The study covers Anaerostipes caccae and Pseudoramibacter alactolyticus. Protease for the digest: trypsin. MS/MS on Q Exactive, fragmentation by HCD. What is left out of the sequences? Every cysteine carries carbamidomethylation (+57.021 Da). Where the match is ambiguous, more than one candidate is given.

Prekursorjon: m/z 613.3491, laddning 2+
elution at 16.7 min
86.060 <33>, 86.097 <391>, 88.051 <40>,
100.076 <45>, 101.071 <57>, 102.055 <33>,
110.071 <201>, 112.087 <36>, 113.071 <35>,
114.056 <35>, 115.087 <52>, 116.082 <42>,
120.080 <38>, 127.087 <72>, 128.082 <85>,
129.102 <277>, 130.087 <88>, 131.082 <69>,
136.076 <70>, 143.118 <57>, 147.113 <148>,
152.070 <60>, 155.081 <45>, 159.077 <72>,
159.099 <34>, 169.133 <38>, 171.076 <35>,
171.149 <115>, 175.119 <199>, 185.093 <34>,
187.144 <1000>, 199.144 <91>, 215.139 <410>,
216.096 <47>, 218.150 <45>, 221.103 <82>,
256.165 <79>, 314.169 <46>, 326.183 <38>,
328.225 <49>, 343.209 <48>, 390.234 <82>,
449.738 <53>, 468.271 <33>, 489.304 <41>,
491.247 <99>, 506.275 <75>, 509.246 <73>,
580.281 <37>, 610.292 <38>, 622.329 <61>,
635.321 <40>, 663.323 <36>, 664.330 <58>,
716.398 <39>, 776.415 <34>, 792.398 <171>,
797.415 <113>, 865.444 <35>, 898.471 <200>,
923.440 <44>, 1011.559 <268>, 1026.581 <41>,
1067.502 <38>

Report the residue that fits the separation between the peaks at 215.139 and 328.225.
A residue mass of 113.084, that of leucine or isoleucine (L/I), matches the observed gap of 113.086.

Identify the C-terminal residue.
Residue: lysine (K).

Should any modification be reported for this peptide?
Nope.

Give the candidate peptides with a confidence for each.
* TILTGNHVTAAK - 99%

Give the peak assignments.
187.144 [a(2)+], 215.139 [b(2)+], 86.097 [immonium L/I], 129.102 [y(1)-H2O+], 1011.559 [y(10)+], 110.071 [immonium H], 898.471 [y(9)+], 147.113 [y(1)+], 797.415 [y(8)+], 130.087 [y(1)-NH3+], 390.234 [y(4)+], 506.275 [y(10)++], 159.077 [int. TG], 131.082 [int. TG-CO], 449.738 [y(9)++], 328.225 [b(3)+], 218.150 [y(2)+], 489.304 [y(5)+]